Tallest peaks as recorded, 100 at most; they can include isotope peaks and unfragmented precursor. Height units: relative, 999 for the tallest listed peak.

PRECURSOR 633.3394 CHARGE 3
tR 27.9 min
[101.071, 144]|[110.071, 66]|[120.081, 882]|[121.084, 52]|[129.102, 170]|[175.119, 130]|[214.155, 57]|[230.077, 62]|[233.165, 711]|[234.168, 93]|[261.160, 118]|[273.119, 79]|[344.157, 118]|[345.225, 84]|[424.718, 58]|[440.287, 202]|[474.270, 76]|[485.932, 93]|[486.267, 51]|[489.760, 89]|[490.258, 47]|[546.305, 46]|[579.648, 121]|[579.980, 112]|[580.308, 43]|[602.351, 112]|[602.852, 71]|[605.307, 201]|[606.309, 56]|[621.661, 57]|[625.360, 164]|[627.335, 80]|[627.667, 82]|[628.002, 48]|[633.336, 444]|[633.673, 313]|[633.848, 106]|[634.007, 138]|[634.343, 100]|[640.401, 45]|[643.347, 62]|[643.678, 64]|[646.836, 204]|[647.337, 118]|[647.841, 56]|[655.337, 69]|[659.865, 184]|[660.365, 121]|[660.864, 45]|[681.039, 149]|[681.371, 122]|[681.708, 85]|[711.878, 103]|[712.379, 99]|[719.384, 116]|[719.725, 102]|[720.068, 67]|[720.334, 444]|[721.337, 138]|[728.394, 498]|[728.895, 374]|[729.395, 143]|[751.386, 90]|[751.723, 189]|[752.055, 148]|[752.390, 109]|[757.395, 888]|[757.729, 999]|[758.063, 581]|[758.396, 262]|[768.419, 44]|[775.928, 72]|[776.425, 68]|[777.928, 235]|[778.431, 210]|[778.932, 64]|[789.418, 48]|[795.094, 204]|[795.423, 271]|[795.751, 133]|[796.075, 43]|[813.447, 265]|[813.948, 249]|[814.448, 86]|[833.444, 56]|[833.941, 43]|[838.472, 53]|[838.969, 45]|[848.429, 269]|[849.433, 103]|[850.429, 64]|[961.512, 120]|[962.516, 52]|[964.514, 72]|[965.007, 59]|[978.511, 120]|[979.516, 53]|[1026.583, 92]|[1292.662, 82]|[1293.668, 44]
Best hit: GSQAVHDLIVAYQANRR
Confidence: 99%
Modified residues: none | Chemical formula: C81H132N28O25 | Calculated monoisotopic mass: 1896.9918 Da | Error: +2.4 ppm | Cleavages seen: 6 of 16 | Species: Akkermansia muciniphila
Ions assigned:
m/z 101.071: immonium Q
m/z 110.071: immonium H
m/z 175.119: y1
m/z 273.119: b3
m/z 344.157: b4
m/z 602.351: y10^2
m/z 602.852: y10^2 13C
m/z 627.335: p-H2O^3
m/z 627.667: p-H2O^3 13C
m/z 628.002: p-H2O^3 13C2
m/z 633.336: p^3
m/z 633.673: p^3 13C
m/z 634.007: p^3 13C2
m/z 634.343: p^3 13C3
m/z 659.865: y11^2
m/z 660.365: y11^2 13C
m/z 660.864: y11^2 13C2
m/z 719.384: y12-H2O^2
m/z 728.394: y12^2
m/z 728.895: y12^2 13C
m/z 729.395: y12^2 13C2
m/z 777.928: y13^2
m/z 778.431: y13^2 13C
m/z 778.932: y13^2 13C2
m/z 813.447: y14^2
m/z 813.948: y14^2 13C
m/z 814.448: y14^2 13C2
Probable second peptide in the scan: FINDLHDRVKPSFLKDMEAVR (4+), giving b2 261.160, y3 345.225, y4 474.270, y5 605.307, y6 720.334, y7 848.429, y8 961.512, y11 1292.662

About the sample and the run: The sample was sourced from Akkermansia muciniphila ATCC BAA-835. The sample: strain: MucT (ATCC BAA-835); material: cells; medium: basal medium; treatment: vehicle control; time: 12 h. The digest was prepared with trypsin. Acquired on Orbitrap Exploris 480 with HCD.